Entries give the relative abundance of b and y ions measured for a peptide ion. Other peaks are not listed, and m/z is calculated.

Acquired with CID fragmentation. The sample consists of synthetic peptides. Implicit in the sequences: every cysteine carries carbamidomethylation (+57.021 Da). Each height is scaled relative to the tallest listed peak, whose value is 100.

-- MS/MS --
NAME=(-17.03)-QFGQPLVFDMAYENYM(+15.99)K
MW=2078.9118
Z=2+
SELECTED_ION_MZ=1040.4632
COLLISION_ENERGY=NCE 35
m/z (Th)|int (%)|Ion
444.19|23|b4
457.21|7|y3
541.24|12|b5
571.25|17|y4
654.32|42|b6
700.30|19|y5
753.39|64|b7
770.35|1|y12²⁺
818.87|64|y13²⁺
863.36|37|y6
882.90|2|y14²⁺
900.46|18|b8
911.41|10|y15²⁺
934.40|20|y7
984.95|2|y16²⁺
1015.49|6|b9
1065.44|11|y8
1146.53|9|b10
1180.46|33|y9
1217.57|19|b11
1327.53|100|y10
1380.63|10|b12
1426.60|17|y11
1509.67|6|b13
1623.71|1|b14
1636.74|15|y13
1786.78|3|b15
1933.81|1|b16

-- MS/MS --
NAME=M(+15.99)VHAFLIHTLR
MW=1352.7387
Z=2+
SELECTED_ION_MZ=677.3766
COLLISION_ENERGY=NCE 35
m/z (Th)|int (%)|Ion
247.11|2|b2
288.20|6|y2
301.64|1|b5²⁺
320.20|7|y5²⁺
384.17|15|b3
389.25|12|y3
414.73|2|b7²⁺
450.28|3|y7²⁺
455.21|15|b4
483.25|3|b8²⁺
485.80|3|y8²⁺
526.31|39|y4
554.32|100|y9²⁺
590.32|5|b10²⁺
602.28|14|b5
603.86|9|y10²⁺
639.39|31|y5
715.36|14|b6
752.48|27|y6
828.44|17|b7
899.55|61|y7
965.50|11|b8
970.58|48|y8
1066.55|5|b9
1107.64|18|y9
1179.63|15|b10
1206.71|1|y10

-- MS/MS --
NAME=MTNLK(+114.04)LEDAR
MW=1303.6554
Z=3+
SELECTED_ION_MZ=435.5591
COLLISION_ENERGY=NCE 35
m/z (Th)|int (%)|Ion
175.12|6|y1
233.10|17|b2
245.62|4|y4²⁺
246.16|52|y2
302.16|35|y5²⁺
347.14|20|b3
351.68|46|b5²⁺
361.18|62|y3
408.23|25|b6²⁺
423.23|26|y6²⁺
460.22|43|b4
472.75|21|b7²⁺
479.77|13|y7²⁺
490.23|94|y4
530.26|24|b8²⁺
536.79|59|y8²⁺
565.78|2|b9²⁺
587.31|100|y9²⁺
603.31|96|y5
702.36|19|b5
815.44|5|b6
845.45|3|y6

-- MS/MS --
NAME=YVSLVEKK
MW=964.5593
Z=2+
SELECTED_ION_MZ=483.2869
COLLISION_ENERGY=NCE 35
m/z (Th)|int (%)|Ion
147.11|4|y1
263.14|19|b2
275.21|20|y2
350.17|9|b3
352.22|4|y6²⁺
401.76|4|y7²⁺
404.25|8|y3
410.23|4|b7²⁺
463.26|7|b4
503.32|13|y4
562.32|5|b5
616.40|15|y5
691.37|16|b6
703.43|100|y6
802.50|3|y7
819.46|4|b7

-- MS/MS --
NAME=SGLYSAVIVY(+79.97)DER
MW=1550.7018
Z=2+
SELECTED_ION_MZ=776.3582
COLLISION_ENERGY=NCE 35
m/z (Th)|int (%)|Ion
258.14|2|b3
304.16|7|y2
419.19|9|y3
421.21|11|b4
437.69|2|y6²⁺
487.22|4|y7²⁺
508.24|3|b5
566.26|9|y9²⁺
579.28|16|b6
647.79|30|y10²⁺
662.22|70|y4
678.35|39|b7
704.33|10|y11²⁺
761.29|99|y5
791.43|22|b8
874.37|100|y6
890.50|37|b9
973.44|41|y7
1044.48|22|y8
1131.51|30|y9
1133.53|10|b10
1248.55|8|b11
1294.57|4|y10
1377.60|6|b12

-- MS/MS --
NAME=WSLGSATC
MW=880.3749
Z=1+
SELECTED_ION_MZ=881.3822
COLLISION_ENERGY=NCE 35
m/z (Th)|int (%)|Ion
280.10|6|y2
351.13|6|y3
387.20|1|b3
438.17|4|y4
444.22|3|b4
495.19|21|y5
531.26|7|b5
602.29|25|b6
608.27|100|y6
695.30|7|y7
703.34|21|b7

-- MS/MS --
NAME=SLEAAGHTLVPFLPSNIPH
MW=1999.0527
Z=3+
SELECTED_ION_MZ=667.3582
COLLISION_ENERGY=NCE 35
m/z (Th)|int (%)|Ion
253.13|13|y2
330.17|1|b3
332.67|9|y6²⁺
333.66|4|b7²⁺
366.21|1|y3
384.19|5|b8²⁺
389.22|3|y7²⁺
440.73|2|b9²⁺
480.26|2|y4
490.26|5|b10²⁺
511.28|100|y9²⁺
538.79|3|b11²⁺
560.81|6|y10²⁺
567.29|2|y5
612.32|15|b12²⁺
717.39|1|b14²⁺
767.37|1|b8
777.43|5|y7
835.95|1|y16²⁺
874.47|3|b17²⁺
880.45|6|b9
900.48|2|y17²⁺
924.49|2|y8
979.52|47|b10
1021.55|10|y9
1223.64|3|b12
1336.73|4|b13

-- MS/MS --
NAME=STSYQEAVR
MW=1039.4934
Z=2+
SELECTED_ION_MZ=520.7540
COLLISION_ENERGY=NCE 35
m/z (Th)|int (%)|Ion
175.12|11|y1
189.09|19|b2
274.19|19|y2
276.12|6|b3
301.67|6|y5²⁺
345.22|16|y3
383.20|5|y6²⁺
426.71|46|y7²⁺
439.18|9|b4
474.27|34|y4
477.24|10|y8²⁺
567.24|9|b5
602.33|41|y5
696.28|6|b6
765.39|30|y6
767.32|8|b7
852.42|100|y7
866.39|10|b8

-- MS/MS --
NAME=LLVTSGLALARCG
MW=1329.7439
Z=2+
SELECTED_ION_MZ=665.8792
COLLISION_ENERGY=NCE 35
m/z (Th)|int (%)|Ion
227.18|9|b2
236.07|17|y2
324.17|2|y6²⁺
326.24|7|b3
380.71|2|y7²⁺
392.17|41|y3
409.22|2|y8²⁺
427.29|7|b4
452.74|3|y9²⁺
463.21|50|y4
503.26|20|y10²⁺
514.32|9|b5
548.35|21|b11²⁺
552.80|17|y11²⁺
571.34|44|b6
576.29|35|y5
609.34|17|y12²⁺
628.36|100|b12²⁺
647.33|64|y6
684.43|12|b7
755.47|22|b8
760.41|9|y7
817.43|25|y8
868.55|27|b9
904.47|16|y9
939.59|27|b10
1005.51|26|y10
1095.69|61|b11
1104.58|14|y11